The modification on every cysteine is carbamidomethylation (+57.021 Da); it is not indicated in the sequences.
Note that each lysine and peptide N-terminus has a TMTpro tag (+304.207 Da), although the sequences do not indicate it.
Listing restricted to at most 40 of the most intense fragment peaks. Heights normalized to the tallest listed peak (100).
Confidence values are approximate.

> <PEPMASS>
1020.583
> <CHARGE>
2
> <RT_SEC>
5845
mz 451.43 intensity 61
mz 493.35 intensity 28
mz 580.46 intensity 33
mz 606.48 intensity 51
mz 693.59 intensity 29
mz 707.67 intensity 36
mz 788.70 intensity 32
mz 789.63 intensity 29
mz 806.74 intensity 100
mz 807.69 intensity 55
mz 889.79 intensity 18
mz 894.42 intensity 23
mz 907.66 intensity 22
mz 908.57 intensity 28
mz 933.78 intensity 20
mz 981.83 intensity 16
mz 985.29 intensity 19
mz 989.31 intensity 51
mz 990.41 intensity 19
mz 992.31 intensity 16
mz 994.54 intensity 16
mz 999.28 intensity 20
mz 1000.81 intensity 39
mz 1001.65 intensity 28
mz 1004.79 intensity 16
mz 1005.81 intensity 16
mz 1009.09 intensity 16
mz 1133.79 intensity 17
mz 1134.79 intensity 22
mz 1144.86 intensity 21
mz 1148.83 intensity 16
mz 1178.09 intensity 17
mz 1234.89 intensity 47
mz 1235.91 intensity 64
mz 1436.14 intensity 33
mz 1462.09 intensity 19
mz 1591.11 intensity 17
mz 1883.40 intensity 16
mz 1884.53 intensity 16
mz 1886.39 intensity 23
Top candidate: GMITVTDPDLIEK
P(correct): 0.99
Formula: C78[13C]14H156N16[15N]4O28S
Calculated mass: 2039.1470 Da
Matched intensity: 42%
Backbone bonds with an ion: 8 of 12
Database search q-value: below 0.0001
Source protein: Ubiquitin-like modifier-activating enzyme 6 (UBA6, A0AVT1)
Residues: 491-503
Species: Homo sapiens
Marked peaks:
y1 451.43
y2 580.46
y3 693.59
y7 1133.79
y8 1234.89
b2 493.35
b3 606.48
b4 707.67
b6 907.66
b6-H2O 889.79
b7-H2O 1004.79
b5-H2O or y4-H2O 788.70
y4 or b5 806.74

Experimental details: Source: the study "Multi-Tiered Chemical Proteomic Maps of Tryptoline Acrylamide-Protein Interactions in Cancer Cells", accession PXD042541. The sample derives from Homo sapiens. Sample conditions: strain: Ramos; material: cells. Protein digestion was performed with trypsin. Dissociation method: CID. Low-resolution MS/MS; allow 0.5 m/z on fragment masses.